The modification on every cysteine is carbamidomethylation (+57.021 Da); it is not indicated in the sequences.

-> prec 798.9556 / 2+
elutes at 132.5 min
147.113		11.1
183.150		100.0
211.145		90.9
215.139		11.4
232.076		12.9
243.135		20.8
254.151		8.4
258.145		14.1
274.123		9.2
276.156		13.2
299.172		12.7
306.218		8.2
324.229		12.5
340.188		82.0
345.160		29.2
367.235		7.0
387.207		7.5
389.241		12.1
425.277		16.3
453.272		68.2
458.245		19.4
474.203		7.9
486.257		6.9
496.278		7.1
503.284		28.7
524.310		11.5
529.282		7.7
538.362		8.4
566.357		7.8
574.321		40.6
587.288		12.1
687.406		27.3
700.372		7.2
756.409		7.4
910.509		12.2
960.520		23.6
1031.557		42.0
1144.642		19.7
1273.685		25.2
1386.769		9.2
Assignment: LPIEIACIIANLEK, confident
Chemical formula: C72H125N17O21S | Calculated mass: 1595.8957 Da | Mass error: +0.6 ppm | Matched intensity: 94% | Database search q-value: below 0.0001 | Observed mass: 1595.897 Da | Order not shown by the fragments: L1-P2, C7-I8
Peak identities:
147.113		11.1 (y(1))
183.150		100.0 (a(2))
211.145		90.9 (b(2))
215.139		11.4 (internal IE-CO)
232.076		12.9 (internal AC)
243.135		20.8 (internal IE)
254.151		8.4 (unknown)
258.145		14.1 (y(2)-H2O)
274.123		9.2 (internal CI)
276.156		13.2 (y(2))
299.172		12.7 (internal IAN)
306.218		8.2 (b(3)-H2O)
324.229		12.5 (b(3))
340.188		82.0 (internal PIE)
345.160		29.2 (internal IAC)
367.235		7.0 (unknown)
387.207		7.5 (internal CII)
389.241		12.1 (y(3))
425.277		16.3 (a(4))
453.272		68.2 (b(4))
458.245		19.4 (internal IACI)
474.203		7.9 (internal EIAC)
486.257		6.9 (y(4)-NH3)
496.278		7.1 (unknown)
503.284		28.7 (y(4))
524.310		11.5 (internal PIEIA)
529.282		7.7 (unknown)
538.362		8.4 (a(5))
566.357		7.8 (b(5))
574.321		40.6 (y(5))
587.288		12.1 (unknown)
687.406		27.3 (y(6))
700.372		7.2 (unknown)
756.409		7.4 (unknown)
910.509		12.2 (b(8))
960.520		23.6 (y(8))
1031.557		42.0 (y(9))
1144.642		19.7 (y(10))
1273.685		25.2 (y(11))
1386.769		9.2 (y(12))

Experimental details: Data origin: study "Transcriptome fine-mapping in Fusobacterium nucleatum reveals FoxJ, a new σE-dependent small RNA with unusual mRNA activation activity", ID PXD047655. Sample species: Fusobacterium nucleatum subsp. nucleatum ATCC 23726. Experimental condition: strain: ATCC 23726; material: cells; genome: NZ_CP028109.1. The peptides come from proteins digested with trypsin. The spectra come from Orbitrap Fusion, and fragmentation was by HCD.